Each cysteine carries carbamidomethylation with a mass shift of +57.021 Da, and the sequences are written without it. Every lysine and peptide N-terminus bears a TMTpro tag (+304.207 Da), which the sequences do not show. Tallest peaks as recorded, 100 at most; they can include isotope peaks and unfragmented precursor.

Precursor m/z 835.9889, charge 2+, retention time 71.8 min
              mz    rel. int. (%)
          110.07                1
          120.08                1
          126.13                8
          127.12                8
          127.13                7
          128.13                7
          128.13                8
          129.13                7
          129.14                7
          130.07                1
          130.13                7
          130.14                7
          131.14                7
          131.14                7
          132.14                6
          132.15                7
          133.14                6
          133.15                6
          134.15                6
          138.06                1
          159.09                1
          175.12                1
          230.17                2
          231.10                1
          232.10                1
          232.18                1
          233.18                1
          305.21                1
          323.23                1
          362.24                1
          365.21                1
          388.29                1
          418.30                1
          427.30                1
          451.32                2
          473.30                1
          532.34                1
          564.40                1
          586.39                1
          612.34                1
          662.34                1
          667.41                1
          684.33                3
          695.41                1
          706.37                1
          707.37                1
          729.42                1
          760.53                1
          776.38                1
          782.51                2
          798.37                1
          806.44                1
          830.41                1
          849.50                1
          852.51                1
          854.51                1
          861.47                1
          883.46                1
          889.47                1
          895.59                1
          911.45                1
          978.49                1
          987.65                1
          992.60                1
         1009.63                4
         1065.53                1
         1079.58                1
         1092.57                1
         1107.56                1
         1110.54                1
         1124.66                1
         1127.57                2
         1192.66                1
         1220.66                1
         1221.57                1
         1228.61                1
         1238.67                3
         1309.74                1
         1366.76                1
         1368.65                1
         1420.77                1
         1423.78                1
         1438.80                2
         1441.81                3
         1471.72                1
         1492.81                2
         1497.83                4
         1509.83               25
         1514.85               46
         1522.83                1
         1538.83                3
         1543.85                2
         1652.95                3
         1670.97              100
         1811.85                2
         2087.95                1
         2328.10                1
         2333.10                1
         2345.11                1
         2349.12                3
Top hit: none found
Precursor neutral mass: 1669.963 Da

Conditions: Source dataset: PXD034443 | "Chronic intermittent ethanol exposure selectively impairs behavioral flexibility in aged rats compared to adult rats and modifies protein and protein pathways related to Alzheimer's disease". Organism of origin: Rattus norvegicus. Conditions of this sample: material: hippocampus; time: young adult (8 weeks old at start); tmt mix: ethanol gavage and water gavage rats; fraction: 4. Cleavage enzyme: trypsin. Spectra were acquired on Q Exactive HF.